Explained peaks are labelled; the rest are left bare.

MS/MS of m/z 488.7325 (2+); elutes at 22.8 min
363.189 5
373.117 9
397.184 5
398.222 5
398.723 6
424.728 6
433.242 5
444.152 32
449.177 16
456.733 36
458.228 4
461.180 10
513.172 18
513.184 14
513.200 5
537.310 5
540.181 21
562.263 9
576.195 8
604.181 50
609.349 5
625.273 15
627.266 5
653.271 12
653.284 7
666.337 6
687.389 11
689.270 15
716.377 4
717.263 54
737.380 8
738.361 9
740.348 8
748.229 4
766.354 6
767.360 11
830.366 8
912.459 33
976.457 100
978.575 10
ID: none found
Precursor neutral mass: 975.450 Da

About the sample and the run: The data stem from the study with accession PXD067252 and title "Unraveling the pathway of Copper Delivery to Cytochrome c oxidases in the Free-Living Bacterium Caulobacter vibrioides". Sample origin: Caulobacter vibrioides NA1000. Conditions of this sample: strain: NA1000; material: whole cells. Digestion protease: trypsin. MS instrument: timsTOF Pro.